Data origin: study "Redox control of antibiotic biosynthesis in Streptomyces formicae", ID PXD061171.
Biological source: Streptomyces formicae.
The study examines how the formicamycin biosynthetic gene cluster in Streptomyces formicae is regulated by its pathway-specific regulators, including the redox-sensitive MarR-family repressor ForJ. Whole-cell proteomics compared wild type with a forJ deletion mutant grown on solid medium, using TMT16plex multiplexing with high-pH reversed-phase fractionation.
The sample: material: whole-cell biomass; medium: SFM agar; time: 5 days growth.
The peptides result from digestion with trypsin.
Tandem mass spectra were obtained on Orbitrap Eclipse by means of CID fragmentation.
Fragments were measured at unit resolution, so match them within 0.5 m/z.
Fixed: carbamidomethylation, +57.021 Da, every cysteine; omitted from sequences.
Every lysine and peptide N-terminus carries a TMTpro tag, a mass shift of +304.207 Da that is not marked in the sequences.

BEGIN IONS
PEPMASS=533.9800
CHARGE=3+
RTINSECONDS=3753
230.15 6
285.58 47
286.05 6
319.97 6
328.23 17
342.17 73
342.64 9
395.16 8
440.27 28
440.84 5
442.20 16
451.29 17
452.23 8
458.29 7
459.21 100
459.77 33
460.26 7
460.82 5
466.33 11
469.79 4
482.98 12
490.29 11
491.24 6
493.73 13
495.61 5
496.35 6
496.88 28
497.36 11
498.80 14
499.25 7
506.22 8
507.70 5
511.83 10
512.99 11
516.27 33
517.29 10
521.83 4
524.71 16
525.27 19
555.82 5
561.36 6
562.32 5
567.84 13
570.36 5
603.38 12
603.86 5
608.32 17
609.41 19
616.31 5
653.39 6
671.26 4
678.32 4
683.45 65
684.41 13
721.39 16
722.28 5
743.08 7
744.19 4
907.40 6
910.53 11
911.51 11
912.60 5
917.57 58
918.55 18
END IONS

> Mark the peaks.
285.58 [b2 2+] | 342.17 [b3 2+] | 395.16 [y3] | 440.27 [b5 2+] | 442.20 [b1] | 459.21 [y9 2+] | 466.33 [y4] | 496.88 [b6 2+] | 516.27 [y10 2+] | 567.84 [b8 2+] | 570.36 [b2] | 603.38 [b9 2+] | 608.32 [y6] | 683.45 [b3] | 684.41 [b3 M+1] | 721.39 [y7] | 722.28 [y7 M+1] | 917.57 [y9] | 918.55 [y9 M+1]

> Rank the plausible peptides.
HQLPVIAAAGYR, 99%

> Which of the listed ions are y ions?
y3, y4, y6, y7, y9 and y10.

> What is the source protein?
Putative epoxide hydrolase (KY5_0927c, A0A291Q382), residues 49 to 60.